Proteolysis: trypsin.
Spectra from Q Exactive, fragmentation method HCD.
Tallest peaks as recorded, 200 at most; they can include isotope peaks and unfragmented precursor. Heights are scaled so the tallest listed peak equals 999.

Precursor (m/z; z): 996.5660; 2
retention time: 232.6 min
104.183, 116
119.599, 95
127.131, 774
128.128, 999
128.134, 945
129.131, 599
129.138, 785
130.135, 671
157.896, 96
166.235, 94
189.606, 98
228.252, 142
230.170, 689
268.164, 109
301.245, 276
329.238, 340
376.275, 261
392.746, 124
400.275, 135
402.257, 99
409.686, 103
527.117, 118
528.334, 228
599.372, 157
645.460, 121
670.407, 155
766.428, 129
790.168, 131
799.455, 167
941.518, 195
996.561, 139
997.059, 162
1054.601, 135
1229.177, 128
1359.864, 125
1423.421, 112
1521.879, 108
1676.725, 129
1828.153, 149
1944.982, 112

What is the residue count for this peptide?
The peptide has 15 residues.

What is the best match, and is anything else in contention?
[TMT6plex]-VAQAAEAALTAFNEK[TMT6plex] - firm

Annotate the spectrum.
tag reporter 127.131 | tag reporter 128.128 | tag reporter 128.134 | tag reporter 129.131 | tag reporter 129.138 | tag reporter 130.135 | whole tag 230.170 | a1 301.245 | b1 329.238 | y1 376.275 | b2 400.275 | b3 528.334 | b4 599.372 | b5 670.407 | y4 766.428 | b6 799.455 | b8 941.518 | parent++ 996.561 | parent++ 13C 997.059 | b9 1054.601

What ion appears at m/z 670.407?
At m/z 670.407 the ion is b5, which denotes the first 5 residues (VAQAA), charge 1+.